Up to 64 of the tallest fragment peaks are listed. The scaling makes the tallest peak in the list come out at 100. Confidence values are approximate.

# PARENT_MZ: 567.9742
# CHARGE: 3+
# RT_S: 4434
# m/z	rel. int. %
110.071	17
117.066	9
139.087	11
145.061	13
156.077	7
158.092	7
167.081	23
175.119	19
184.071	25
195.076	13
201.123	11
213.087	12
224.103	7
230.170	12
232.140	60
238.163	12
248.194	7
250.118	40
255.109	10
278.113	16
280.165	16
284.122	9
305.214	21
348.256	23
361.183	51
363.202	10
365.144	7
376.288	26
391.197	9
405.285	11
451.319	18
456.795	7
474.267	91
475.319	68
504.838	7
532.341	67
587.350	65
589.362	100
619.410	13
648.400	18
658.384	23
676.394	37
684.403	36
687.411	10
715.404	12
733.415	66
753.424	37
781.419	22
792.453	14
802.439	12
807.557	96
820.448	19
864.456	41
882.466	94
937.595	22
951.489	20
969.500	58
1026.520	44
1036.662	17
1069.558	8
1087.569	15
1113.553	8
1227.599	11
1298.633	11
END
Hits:
- (+304.21)-VAGGSGSES(-18.01)PLLEGR (probable, 90%)
Elemental formula: C66[13C]7H121N19[15N]2O25 | Intensity explained: 71% | Cleavages seen: 14 of 14 | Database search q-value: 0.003 | Order not fixed by the main ion series: none
Annotated peaks:
| m/z | ion |
|---|---|
| 589.362 | b4 |
| 882.466 | y8 |
| 474.267 | y4 |
| 475.319 | b2 |
| 532.341 | b3 |
| 733.415 | b6 |
| 587.350 | y5 |
| 232.140 | y2 |
| 969.500 | y9 |
| 361.183 | y3 |
| 1026.520 | y10 |
| 864.456 | y8-18 |
| 753.424 | y7 |
| 676.394 | b5 |
| 684.403 | y6 |
| 376.288 | a1 |
| 167.081 | internal S(-18.01)P |
| 658.384 | b5-18 |
| 305.214 | tag ion |
| 951.489 | y9-18 |
| 820.448 | b7 |
| 175.119 | y1 |
| 648.400 | a5 |
| 280.165 | internal S(-18.01)PL |
| 792.453 | a7 |
| 145.061 | internal GS |
| 715.404 | b6-18 |
| 802.439 | b7-18 |
| 1227.599 | y13 |
| 139.087 | internal S(-18.01)P-28 |
| 1298.633 | y14 |
| 117.066 | internal GS-28 |
| 1113.553 | y11 |
| 158.092 | y1-17 |

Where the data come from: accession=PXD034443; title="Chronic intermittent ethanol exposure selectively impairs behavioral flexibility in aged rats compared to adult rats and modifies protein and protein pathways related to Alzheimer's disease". The origin of the sample is Rattus norvegicus. Sample details: material: hippocampus; time: aged (70 weeks old at start); extract: phosphopeptide enrichment; tmt mix: ethanol gavage and water gavage rats; fraction: 4. For digestion, trypsin was used. The measurements were made on Q Exactive HF.